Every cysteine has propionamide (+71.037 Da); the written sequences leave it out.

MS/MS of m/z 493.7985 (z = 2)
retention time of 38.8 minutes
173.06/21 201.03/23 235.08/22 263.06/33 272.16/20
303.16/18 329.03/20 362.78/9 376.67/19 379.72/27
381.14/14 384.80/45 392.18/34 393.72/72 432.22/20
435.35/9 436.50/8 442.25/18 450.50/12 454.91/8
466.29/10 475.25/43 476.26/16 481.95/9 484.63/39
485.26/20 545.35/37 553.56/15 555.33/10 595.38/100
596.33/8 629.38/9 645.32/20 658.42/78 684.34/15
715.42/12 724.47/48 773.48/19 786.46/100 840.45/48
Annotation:
mz,ion
303.16,y3+ +GVK
432.22,y4+ +E
545.35,y5+ +I
658.42,y6+ +I
786.46,y7+ +Q
393.72,y7++
450.50,y8++ +L
201.03,b2+ +SL
329.03,b3+ +Q
442.25,b4+ +I
555.33,b5+ +I
684.34,b6+ +E
840.45,b8+ +GV
173.06,a2+
484.63,parent-H2O++
Possible sequences:
1) SLQIIEGVK - 99%
Modified residues: none | Elemental formula: C44H79N11O14 | Calculated mass: 985.5808 Da | Precursor error: +1.7 ppm | Explained intensity: 48% | Bond coverage: 7 of 8 | Precursor neutral mass: 985.582 Da

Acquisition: Sample details: run type: fraction series; organism: Methanosaeta and Candidatus Velamenicoccus archaeovorus (enrichment culture); material: cells; medium: methanogenic medium with limonene as carbon source; extract: 10 000 S pellet (10kS cells); fraction: gel slice 02. The protein sample was treated with trypsin for digestion. Run on LTQ Orbitrap Velos, fragmented with CID. MS2 resolution: low (0.5 m/z tolerance).